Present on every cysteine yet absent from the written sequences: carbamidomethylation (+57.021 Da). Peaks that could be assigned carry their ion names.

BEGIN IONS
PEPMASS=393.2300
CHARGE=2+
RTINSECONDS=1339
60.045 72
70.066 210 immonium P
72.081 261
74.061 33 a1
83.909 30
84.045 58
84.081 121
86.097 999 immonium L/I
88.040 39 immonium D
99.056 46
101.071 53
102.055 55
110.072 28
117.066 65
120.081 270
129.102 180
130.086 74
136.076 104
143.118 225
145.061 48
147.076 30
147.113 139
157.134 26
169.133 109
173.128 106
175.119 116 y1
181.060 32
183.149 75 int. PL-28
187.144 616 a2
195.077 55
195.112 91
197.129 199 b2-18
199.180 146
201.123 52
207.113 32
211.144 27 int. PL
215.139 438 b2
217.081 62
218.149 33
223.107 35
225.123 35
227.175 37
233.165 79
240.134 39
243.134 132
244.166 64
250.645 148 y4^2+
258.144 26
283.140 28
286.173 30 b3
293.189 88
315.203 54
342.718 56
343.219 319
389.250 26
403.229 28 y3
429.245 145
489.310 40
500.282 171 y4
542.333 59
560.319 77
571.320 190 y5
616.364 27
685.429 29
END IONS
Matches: {"TLAPLDR": 0.70, "TIAPLDR": 0.20}
Observed mass: 784.445 Da

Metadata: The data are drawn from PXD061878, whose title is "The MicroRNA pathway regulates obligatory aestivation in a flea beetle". Taxonomy: Psylliodes chrysocephalus. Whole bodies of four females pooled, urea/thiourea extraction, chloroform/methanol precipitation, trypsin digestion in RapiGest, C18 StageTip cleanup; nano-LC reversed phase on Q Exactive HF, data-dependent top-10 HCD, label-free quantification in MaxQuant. Experimental condition: material: whole body, adult females (pool of 4). Peptides were produced with trypsin as the protease. Fragmentation was done with HCD.